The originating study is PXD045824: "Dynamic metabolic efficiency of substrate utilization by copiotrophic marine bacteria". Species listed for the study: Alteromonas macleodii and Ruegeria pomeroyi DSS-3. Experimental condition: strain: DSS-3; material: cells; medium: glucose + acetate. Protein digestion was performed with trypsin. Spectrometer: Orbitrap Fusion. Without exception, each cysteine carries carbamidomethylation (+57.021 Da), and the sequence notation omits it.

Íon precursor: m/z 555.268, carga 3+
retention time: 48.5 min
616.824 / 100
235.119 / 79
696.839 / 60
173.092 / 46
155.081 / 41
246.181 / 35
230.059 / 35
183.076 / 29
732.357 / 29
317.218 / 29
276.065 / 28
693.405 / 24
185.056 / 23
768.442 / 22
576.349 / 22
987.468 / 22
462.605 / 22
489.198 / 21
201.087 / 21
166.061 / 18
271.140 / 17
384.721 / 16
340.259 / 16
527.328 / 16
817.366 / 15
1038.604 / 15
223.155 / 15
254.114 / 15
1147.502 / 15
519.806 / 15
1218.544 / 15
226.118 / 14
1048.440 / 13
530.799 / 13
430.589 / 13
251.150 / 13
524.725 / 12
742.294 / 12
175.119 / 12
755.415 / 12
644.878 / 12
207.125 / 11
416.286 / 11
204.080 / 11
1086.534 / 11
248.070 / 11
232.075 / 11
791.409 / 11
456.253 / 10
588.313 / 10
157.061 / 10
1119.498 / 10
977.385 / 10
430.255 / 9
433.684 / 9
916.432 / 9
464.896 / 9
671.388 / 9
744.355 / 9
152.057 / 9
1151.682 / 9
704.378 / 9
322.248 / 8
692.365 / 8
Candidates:
#1 EAACGDRLSCQVAVK (99%)
Calculated mass: 1662.7818 Da | Intensity explained: 36% | Backbone bonds with an ion: 10 of 14 | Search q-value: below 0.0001 | Protein: Na(+)-translocating NADH-quinone reductase subunit F (nqrF, Q5LLL7) | Taxon: Ruegeria pomeroyi | Residues whose order the peaks leave open: E1-A2, R7-L8, C10-Q11, V14-K15
Matched peaks: 616.824 [y11^2+]; 696.839 [y12^2+]; 173.092 [a2]; 246.181 [y2]; 183.076 [b2-18]; 732.357 [y13^2+]; 317.218 [y3]; 201.087 [b2]; 254.114 [b3-18]; 530.799 [y9^2+]; 742.294 [b7-18]; 416.286 [y4]; 791.409 [y7]; 588.313 [y10^2+]; 464.896 [y12^3+]; 704.378 [y6]